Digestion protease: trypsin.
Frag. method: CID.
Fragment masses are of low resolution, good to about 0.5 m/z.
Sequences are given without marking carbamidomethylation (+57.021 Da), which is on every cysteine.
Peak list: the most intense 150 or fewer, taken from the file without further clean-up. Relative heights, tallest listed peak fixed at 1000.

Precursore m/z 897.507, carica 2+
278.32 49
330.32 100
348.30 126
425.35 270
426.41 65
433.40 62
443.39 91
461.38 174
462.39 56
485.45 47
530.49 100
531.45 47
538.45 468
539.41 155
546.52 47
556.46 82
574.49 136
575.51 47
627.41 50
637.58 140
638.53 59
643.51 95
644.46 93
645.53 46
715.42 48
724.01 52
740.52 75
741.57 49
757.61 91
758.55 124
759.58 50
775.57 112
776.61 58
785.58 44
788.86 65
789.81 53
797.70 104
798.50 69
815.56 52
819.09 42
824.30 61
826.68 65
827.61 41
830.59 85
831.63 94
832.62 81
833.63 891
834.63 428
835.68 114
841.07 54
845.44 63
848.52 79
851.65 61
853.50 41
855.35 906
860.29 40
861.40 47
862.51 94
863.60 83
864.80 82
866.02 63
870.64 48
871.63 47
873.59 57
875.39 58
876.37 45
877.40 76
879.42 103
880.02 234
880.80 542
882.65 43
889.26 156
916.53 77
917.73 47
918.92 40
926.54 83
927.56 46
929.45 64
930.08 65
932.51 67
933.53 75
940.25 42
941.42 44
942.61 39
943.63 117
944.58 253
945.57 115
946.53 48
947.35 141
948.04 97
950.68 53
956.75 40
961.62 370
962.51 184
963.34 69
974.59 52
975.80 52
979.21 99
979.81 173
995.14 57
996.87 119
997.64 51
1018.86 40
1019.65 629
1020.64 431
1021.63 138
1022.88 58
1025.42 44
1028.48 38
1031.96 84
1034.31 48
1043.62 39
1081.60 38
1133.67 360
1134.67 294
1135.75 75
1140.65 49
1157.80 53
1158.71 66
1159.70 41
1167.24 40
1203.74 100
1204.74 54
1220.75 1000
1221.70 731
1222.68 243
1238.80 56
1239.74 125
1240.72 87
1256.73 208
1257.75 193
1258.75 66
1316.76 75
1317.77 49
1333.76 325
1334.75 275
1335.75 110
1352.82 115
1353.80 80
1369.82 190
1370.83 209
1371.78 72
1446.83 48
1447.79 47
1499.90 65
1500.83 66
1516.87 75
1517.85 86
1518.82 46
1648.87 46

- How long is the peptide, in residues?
  15 amino acid residues.

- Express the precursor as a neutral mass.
  1792.999 Da, calculated as (m/z − 1.00728) × 2.

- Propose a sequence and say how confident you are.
  ISFLLSNWPVVLFMK [almost certain]

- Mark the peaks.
  278.32 y2, 425.35 y3, 538.45 y4, 637.58 y5, 833.63 y7, 1019.65 y8, 1133.67 y9, 1220.75 y10, 1333.76 y11, 1446.83 y12, 724.01 y12++, 797.70 y13++, 841.07 y14++, 348.30 b3, 461.38 b4, 574.49 b5, 775.57 b7, 961.62 b8, 1157.80 b10, 1256.73 b11, 1369.82 b12, 1516.87 b13, 1203.74 y10-NH3, 1316.76 y11-NH3, 330.32 b3-H2O, 443.39 b4-H2O, 556.46 b5-H2O, 643.51 b6-H2O, 757.61 b7-H2O, 758.55 b7-NH3, 943.63 b8-H2O, 944.58 b8-NH3, 1140.65 b10-NH3, 1238.80 b11-H2O, 1239.74 b11-NH3, 1352.82 b12-NH3, 1499.90 b13-NH3, 433.40 a4, 546.52 a5, 426.41 y3 iso1, 462.39 b4 iso1, 539.41 y4 iso1, 575.51 b5 iso1, 638.53 y5 iso1, 759.58 b7-NH3 iso1, 776.61 b7 iso1, 834.63 y7 iso1, 945.57 b8-NH3 iso1, 962.51 b8 iso1, 1020.64 y8 iso1, 1134.67 y9 iso1, 1204.74 y10-NH3 iso1, 1221.70 y10 iso1, 1240.72 b11-NH3 iso1, 1257.75 b11 iso1, 1317.77 y11-NH3 iso1, 1334.75 y11 iso1, 1353.80 b12-NH3 iso1, 1447.79 y12 iso1, 1500.83 b13-NH3 iso1, 1517.85 b13 iso1

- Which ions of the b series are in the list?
  b3, b4, b5, b7, b8, b10, b11, b12 and b13.